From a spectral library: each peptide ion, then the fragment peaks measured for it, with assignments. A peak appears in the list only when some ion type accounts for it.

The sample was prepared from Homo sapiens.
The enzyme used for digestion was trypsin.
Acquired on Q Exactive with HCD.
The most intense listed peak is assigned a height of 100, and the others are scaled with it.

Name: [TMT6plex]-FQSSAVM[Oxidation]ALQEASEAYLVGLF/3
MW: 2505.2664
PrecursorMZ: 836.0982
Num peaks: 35
101.071 23 immonium Q
102.055 8 immonium E
120.080 65 immonium F
136.075 77 immonium Y
166.085 52 y(1)
230.168 31 whole tag
258.143 4 internal SAV
270.107 5 internal EAS-H2O
270.179 15 internal LVG
279.168 14 y(2)
288.117 24 internal EAS
311.133 6 internal QEA-H2O
329.143 20 internal QEA
332.162 4 internal M[Oxidation]AL
348.192 5 internal AYL
359.153 6 internal ASEA
364.147 5 internal EAY
371.191 6 internal LQE
435.257 4 y(4)
442.226 6 internal ALQE
460.220 6 internal M[Oxidation]ALQ
505.293 6 b(2)
592.326 6 b(3)
661.343 6 b(4)-H2O
679.357 12 b(4)
722.400 5 a(5)
732.383 5 b(5)-H2O
750.393 100 b(5)
821.466 13 a(6)
849.462 83 b(6)
932.493 14 b(7)-CH4SO
996.495 34 b(7)
1003.537 7 b(8)-CH4SO
1067.533 47 b(8)
1180.618 48 b(9)
Chance of being right: 0.99

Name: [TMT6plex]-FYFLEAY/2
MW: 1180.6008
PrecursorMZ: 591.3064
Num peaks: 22
102.055 34 immonium E
120.081 29 immonium F
136.075 56 immonium Y
173.091 5 internal EA-CO
182.081 81 y(1)
183.076 2 internal EA-H2O
201.086 2 internal EA
215.138 2 internal LE-CO
230.169 23 whole tag
243.133 4 internal LE
253.117 15 y(2)
349.242 10 a(1)
377.237 34 b(1)
512.306 13 a(2)
540.300 72 b(2)
659.373 26 a(3)
687.368 100 b(3)
772.456 9 a(4)
800.451 37 b(4)
901.498 7 a(5)
929.493 19 b(5)
1000.524 1 b(6)
Chance of being right: 0.98

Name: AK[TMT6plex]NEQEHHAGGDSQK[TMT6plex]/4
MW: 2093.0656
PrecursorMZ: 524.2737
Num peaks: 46
101.071 14 immonium Q
102.055 3 immonium E
110.072 100 immonium H
175.071 2 internal DS-CO
181.109 6 internal HA-CO
186.087 2 internal AGG
203.066 2 internal DS
209.103 9 internal HA
230.170 30 whole tag
244.158 7 y(2)-NH3++
252.671 1 y(2)++
263.171 2 b(3)-H2O++
263.663 8 b(3)-NH3++
272.178 1 b(3)++
275.125 6 internal HH
287.673 2 y(3)-NH3++
376.276 79 y(1)
429.302 10 b(2)
487.307 26 y(2)-NH3
501.909 3 b(12)+++
504.335 17 y(2)
533.778 36 b(7)++
543.346 3 b(3)
574.341 5 y(3)-NH3
591.367 11 y(3)
593.300 2 b(8)-H2O++
593.799 2 b(8)-NH3++
602.308 11 b(8)++
637.825 5 b(9)++
644.392 2 a(4)
654.375 1 b(4)-H2O
666.334 2 b(10)++
672.387 2 b(4)
694.844 2 b(11)++
752.359 7 b(12)++
763.418 3 y(5)
786.866 2 b(13)-H2O++
795.878 1 b(13)++
800.447 2 b(5)
803.405 2 y(6)-NH3
820.435 8 y(6)
891.476 5 y(7)
901.493 2 a(6)
929.487 3 b(6)
1049.520 2 b(7)-NH3
1066.545 7 b(7)
Chance of being right: 0.99